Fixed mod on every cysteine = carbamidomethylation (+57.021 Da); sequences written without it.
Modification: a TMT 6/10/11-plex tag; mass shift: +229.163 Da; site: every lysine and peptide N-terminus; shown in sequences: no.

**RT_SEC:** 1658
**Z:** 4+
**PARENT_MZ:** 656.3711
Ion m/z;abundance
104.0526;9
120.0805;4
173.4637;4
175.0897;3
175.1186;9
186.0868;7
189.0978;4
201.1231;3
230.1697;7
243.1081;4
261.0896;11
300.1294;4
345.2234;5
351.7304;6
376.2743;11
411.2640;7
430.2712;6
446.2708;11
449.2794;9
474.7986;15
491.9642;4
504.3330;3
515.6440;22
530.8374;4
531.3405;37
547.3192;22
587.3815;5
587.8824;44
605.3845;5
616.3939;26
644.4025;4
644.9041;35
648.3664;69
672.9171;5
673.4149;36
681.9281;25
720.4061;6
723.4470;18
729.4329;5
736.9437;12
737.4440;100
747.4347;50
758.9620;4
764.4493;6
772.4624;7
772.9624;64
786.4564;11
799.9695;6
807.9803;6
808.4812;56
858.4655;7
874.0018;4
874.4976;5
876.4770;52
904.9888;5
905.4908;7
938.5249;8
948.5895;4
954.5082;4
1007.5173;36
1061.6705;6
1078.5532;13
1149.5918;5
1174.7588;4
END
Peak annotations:
- y1 +R, 175.1186
- y3 +AV, 345.2234
- y4 +T, 446.2708
- y5 +T, 547.3192
- y6 +T, 648.3664
- y7 +V, 747.4347
- y8 +E, 876.4770
- y9 +M, 1007.5173
- y10 +A, 1078.5532
- y11 +A, 1149.5918
- b2^2 +KD, 351.7304
- b4 +FV, 948.5895
- b4^2, 474.7986
- b5 +I, 1061.6705
- b5^2, 531.3405
- b6 +L, 1174.7588
- b6^2, 587.8824
- b7^2 +G, 616.3939
- b8^2 +G, 644.9041
- b9^2 +G, 673.4149
- b10^2 +Q, 737.4440
- b11^2 +A, 772.9624
- b12^2 +A, 808.4812
- b13^2 +M, 874.0018
- b14^2 +E, 938.5249
- y8-H2O, 858.4655
- b11-NH3^2, 764.4493
- b12-NH3^2, 799.9695
- int. GQ, 186.0868
- int. VT, 201.1231
- int. GGQ, 243.1081
- int. ME, 261.0896
- int. GGGQ, 300.1294
- imm M, 104.0526
- imm F, 120.0805
- whole tag, 230.1697
- b13^2 13C, 874.4976
First choice: KDFVILGGGQAAMEVTTTAVR
Probability correct: 99%
Modifications: only the fixed ones
Molecular formula: C110[13C]8H198N28[15N]2O34S
Theoretical neutral mass: 2621.4617 Da
Share of listed intensity explained: 79%
Cleavages seen: 17 of 20
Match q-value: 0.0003
From protein: Eukaryotic translation initiation factor 3 subunit I (TIF34, G0S9H3)
Location: 244-264
Taxon: Chaetomium thermophilum
Precursor neutral mass: 2621.455 Da

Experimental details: This sample is of Thermochaetoides thermophila origin. Sample conditions: strain: CGMCC 3.17990; material: mycelium; medium: CCM medium; time: 3 days growth; temperature: 30, 50 and 55 °C mixed in one TMT set; fraction: 1. Digestion: trypsin. Instrument used: Q Exactive Plus. Fragmentation used: HCD.